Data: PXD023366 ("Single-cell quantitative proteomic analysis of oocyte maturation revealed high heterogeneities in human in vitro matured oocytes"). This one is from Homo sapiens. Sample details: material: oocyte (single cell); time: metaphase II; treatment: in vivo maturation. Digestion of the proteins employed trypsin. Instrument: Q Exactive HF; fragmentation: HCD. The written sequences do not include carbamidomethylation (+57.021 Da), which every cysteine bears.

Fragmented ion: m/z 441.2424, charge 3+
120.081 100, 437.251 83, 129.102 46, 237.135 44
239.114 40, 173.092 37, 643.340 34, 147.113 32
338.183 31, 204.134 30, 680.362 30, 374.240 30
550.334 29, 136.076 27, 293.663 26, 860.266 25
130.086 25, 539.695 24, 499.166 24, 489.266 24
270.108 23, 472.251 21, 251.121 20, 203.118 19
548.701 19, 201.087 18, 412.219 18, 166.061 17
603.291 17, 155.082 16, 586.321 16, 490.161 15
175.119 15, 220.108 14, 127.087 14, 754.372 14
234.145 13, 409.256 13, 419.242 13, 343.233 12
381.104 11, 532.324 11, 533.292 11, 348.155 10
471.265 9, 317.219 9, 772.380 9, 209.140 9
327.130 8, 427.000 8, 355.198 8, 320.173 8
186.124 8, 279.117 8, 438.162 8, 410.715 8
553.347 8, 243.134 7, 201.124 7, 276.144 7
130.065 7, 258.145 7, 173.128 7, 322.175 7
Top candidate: HTVVLEGPDGIGK (secure)
PTMs: none
Chemical formula: C58H96N16O19
Mass error: +1.2 ppm
Explained intensity: 45%
Organism: Homo sapiens
Observed mass: 1320.705 Da
Order not shown by the fragments: H1-T2
Matched peaks: 437.251 (b4) | 129.102 (y1-H2O) | 239.114 (b2) | 643.340 (y7) | 147.113 (y1) | 338.183 (b3) | 204.134 (y2) | 374.240 (y4) | 550.334 (b5) | 293.663 (y6(2+)) | 130.086 (y1-NH3) | 489.266 (y5) | 270.108 (int GPD) | 586.321 (y6) | 754.372 (y8-H2O) | 409.256 (a4) | 419.242 (b4-H2O) | 532.324 (b5-H2O) | 317.219 (y3) | 772.380 (y8) | 327.130 (int GPDG) | 320.173 (b3-H2O) | 186.124 (y2-H2O) | 322.175 (y7(2+))